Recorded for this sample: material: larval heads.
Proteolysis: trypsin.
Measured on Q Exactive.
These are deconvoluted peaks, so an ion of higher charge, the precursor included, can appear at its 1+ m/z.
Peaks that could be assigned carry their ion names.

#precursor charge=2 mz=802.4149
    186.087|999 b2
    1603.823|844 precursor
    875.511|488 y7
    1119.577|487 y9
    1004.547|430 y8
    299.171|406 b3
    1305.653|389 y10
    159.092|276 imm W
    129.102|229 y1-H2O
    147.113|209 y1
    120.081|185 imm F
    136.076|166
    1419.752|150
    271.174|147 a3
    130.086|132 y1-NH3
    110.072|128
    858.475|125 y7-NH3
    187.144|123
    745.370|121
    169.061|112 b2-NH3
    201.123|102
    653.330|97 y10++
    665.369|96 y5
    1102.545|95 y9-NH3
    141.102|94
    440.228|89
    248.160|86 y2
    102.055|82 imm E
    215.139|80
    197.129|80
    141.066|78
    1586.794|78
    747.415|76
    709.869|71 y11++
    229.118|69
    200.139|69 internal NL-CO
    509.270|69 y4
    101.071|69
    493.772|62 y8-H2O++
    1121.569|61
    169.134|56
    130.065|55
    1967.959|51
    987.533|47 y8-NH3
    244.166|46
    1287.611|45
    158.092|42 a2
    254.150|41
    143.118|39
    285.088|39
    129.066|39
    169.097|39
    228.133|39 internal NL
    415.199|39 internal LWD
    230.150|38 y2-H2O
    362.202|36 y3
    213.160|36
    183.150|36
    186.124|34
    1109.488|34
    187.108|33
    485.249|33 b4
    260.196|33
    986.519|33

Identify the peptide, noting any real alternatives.
ANLWDEPIRFNTK (99%)

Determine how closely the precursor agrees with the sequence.
theoretical_mz=802.4150; error=-0.1 ppm.